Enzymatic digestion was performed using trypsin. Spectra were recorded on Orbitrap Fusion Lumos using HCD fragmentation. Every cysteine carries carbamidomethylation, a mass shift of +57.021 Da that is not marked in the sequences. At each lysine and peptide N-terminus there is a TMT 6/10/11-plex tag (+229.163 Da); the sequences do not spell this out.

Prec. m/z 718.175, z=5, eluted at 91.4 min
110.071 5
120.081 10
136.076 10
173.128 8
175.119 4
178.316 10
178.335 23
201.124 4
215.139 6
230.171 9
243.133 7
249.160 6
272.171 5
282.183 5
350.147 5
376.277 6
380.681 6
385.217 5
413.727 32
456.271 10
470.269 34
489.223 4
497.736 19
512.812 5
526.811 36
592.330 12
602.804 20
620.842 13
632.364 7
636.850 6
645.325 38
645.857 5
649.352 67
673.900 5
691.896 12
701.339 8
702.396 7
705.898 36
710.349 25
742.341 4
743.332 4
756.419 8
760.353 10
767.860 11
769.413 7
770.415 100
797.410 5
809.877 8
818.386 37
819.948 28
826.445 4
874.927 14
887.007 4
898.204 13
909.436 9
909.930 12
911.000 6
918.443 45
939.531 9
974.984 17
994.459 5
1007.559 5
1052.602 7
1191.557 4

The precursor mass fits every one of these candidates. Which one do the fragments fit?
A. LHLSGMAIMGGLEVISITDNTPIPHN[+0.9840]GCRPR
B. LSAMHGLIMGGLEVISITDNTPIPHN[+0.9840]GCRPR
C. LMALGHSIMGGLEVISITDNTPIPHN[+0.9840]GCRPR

B (LSAMHGLIMGGLEVISITDNTPIPHN[+0.9840]GCRPR). Matched b and y ions per candidate: 24 for A, 27 for B and 24 for C.

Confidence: near certain, 98%
Annotation:
- y1, 175.119
- y2, 272.171
- y5, 645.325
- y6, 760.353
- y6++, 380.681
- y8, 994.459
- y8++, 497.736
- y10++, 602.804
- y12++, 710.349
- y13++, 767.860
- y14++, 818.386
- y15++, 874.927
- y16++, 918.443
- y17++, 974.984
- b4, 632.364
- b5++, 385.217
- b6, 826.445
- b6++, 413.727
- b7, 939.531
- b7++, 470.269
- b8++, 526.811
- b9++, 592.330
- b10++, 620.842
- b11++, 649.352
- b12++, 705.898
- b13++, 770.415
- b14++, 819.948
- y6-NH3, 743.332
- y8-NH3++, 489.223
- y12-H2O++, 701.339
- y14-NH3++, 809.877
- y16-H2O++, 909.436
- y16-NH3++, 909.930
- b16-H2O++, 911.000
- int IS-CO, 173.128
- int IS, 201.124
- int IT, 215.139
- int LE, 243.133
- int PHN[+0.9840], 350.147
- immonium H, 110.071
- tag ion, 230.171